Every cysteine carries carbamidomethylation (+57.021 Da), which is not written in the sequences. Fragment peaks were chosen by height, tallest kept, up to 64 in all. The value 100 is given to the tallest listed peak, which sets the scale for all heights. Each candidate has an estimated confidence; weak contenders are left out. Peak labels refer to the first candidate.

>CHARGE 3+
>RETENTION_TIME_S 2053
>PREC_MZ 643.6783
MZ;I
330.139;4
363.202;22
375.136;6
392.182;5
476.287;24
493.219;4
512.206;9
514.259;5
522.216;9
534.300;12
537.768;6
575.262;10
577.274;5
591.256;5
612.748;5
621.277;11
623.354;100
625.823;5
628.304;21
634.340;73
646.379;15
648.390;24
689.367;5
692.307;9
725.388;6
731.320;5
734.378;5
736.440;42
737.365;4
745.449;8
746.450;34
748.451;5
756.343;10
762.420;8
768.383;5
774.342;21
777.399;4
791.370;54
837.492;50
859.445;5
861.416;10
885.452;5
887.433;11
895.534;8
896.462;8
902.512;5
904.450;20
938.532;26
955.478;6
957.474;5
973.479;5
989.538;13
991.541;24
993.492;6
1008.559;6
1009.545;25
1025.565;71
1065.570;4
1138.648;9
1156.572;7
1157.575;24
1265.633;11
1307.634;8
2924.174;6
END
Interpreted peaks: {"y3": 363.202, "y4": 476.287, "b5": 514.259, "y5": 623.354, "b6": 628.304, "y6": 736.440, "b7-17": 774.342, "b7": 791.370, "y7": 837.492, "b8-17": 887.433, "b8": 904.450, "y8": 938.532, "b9-18": 973.479, "y9": 1025.565, "y10": 1138.648}
Likeliest peptide: VTNQANYISTTLFLSTR
Estimated confidence: very high, 99%
Molecular formula: C85H137N23O28 | Theoretical neutral mass: 1928.0003 Da | Error: +6.6 ppm | Bond coverage: 10 of 16 | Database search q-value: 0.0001 | Stretches of unproven order: V1-A5, S15-R17

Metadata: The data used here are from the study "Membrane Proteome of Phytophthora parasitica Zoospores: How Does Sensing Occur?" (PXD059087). The sample originates from Phytophthora nicotianae. Experimental condition: material: zoospore flagella membrane fraction; time: zoospore stage; medium: V8 liquid medium, then 2% water agar for 7 days, zoospores released in water; extract: membrane-enriched (Mem-PER), SDS-PAGE gel band in-gel tryptic digest. Digest: trypsin. For these measurements the instrument was timsTOF Pro.